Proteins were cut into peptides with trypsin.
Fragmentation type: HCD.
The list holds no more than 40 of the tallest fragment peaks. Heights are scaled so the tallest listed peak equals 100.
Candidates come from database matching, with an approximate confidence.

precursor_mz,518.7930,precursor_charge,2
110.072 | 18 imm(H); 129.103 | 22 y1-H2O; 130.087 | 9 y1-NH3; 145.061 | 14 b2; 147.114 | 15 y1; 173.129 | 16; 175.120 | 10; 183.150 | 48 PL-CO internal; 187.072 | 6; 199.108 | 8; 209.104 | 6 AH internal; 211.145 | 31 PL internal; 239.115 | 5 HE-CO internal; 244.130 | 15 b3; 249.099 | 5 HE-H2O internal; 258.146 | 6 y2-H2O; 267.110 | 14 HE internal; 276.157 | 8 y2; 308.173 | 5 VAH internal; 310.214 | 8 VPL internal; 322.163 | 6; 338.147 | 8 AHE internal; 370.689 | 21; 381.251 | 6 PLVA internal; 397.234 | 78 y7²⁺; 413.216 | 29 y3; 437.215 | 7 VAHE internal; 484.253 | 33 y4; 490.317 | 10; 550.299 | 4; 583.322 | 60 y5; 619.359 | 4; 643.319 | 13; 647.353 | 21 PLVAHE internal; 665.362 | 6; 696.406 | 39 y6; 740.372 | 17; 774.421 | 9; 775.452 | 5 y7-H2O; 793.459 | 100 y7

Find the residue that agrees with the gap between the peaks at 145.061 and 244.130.
The spacing comes out at 99.069. That corresponds to valine (V), residue mass 99.068.

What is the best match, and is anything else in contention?
SGVPLVAHEK
Probability correct: 0.99